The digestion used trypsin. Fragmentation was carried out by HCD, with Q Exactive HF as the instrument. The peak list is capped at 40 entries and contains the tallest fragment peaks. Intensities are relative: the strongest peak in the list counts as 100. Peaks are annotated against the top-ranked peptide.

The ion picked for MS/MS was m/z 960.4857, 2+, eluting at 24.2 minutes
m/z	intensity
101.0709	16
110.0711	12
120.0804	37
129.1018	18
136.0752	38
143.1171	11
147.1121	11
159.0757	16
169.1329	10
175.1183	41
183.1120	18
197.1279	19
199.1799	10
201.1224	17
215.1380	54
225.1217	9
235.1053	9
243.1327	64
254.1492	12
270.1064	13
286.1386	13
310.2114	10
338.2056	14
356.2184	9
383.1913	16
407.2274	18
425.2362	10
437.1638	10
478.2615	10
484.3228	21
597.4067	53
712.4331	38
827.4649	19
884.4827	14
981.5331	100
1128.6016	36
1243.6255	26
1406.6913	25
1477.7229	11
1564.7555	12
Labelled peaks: {"175.1183": "y1 +R", "484.3228": "y4 +PVI", "597.4067": "y5 +L", "712.4331": "y6 +D", "827.4649": "y7 +D", "884.4827": "y8 +G", "981.5331": "y9 +P", "1128.6016": "y10 +F", "1243.6255": "y11 +D", "1406.6913": "y12 +Y", "1477.7229": "y13 +A", "1564.7555": "y14 +S", "243.1327": "b2 +EL", "356.2184": "b3 +L", "225.1217": "b2-H2O", "338.2056": "b3-H2O", "425.2362": "b4-H2O", "215.1380": "a2", "159.0757": "internal-SA", "169.1329": "internal-PV-CO", "183.1120": "internal-LS-H2O", "197.1279": "internal-PV", "201.1224": "internal-LS", "235.1053": "internal-AY", "270.1064": "internal-PGD", "310.2114": "internal-LPV", "437.1638": "internal-SAYD", "120.0804": "imm(F)", "136.0752": "imm(Y)"}
ID: ELLSAYDFPGDDLPVIR
Conf.: very high
Mods: none
Calculated monoisotopic mass: 1918.9676 Da
Backbone bonds with an ion: 13 of 16